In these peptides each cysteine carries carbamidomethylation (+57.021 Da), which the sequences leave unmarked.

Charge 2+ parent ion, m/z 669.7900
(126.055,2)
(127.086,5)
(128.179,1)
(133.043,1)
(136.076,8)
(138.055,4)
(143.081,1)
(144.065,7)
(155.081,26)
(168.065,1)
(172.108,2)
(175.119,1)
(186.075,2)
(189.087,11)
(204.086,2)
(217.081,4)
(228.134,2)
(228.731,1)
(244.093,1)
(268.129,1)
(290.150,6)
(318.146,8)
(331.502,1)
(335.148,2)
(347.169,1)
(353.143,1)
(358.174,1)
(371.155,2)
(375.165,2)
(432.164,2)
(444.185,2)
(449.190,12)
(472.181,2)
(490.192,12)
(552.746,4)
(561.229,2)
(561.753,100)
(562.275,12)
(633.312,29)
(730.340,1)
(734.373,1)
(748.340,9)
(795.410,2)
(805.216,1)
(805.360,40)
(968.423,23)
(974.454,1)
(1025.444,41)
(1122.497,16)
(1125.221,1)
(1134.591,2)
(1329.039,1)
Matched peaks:
| m/z | ion |
|---|---|
| 175.119 | y_1 |
| 335.148 | y_2 |
| 449.190 | y_3 |
| 562.275 | y_4 |
| 633.312 | y_5 |
| 748.340 | y_6 |
| 805.360 | y_7 |
| 968.423 | y_8 |
| 1025.444 | y_9 |
| 1122.497 | y_10 |
| 561.753 | y_10++ |
| 217.081 | b_2 |
| 371.155 | b_4 |
| 432.164 | y_3-NH3 |
| 552.746 | y_10-H2O++ |
| 353.143 | b_4-H2O |
| 189.087 | a_2 |
| 127.086 | internal-PG-CO |
| 155.081 | internal-PG |
| 228.134 | internal-IN |
| 244.093 | internal-GDA |
| 318.146 | internal-PGY |
| 375.165 | internal-PGYG |
| 490.192 | internal-PGYGD |
| 561.229 | internal-PGYGDA |
| 133.043 | imm C(cam) |
| 136.076 | imm Y |
Peptide: DTPGYGDAINCR [confident]
Modified residues: only the fixed ones; Theoretical neutral mass: 1337.5670 Da; Share of listed intensity explained: 89%; Cleavages seen: 10 of 11; Protein: Septin-2 (SEPTIN2, Q15019); Residues: 101-112; Organism: Homo sapiens; Observed mass: 1337.565 Da; Residues the ladder does not order: D1-T2

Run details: This sample is of Homo sapiens origin. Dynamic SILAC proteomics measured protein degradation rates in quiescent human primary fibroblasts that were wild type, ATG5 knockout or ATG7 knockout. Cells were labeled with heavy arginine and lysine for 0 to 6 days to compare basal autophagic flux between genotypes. Sample details: strain: HCA2-hTert; material: primary fibroblasts; genotype: wild type; treatment: heavy SILAC labeling (13C6 Arg, 13C6 Lys); time: 4 days of labeling; medium: SILAC MEM with 15% dialyzed FBS; setting: confluent quiescent culture; fraction: 3. Ions fragmented via HCD.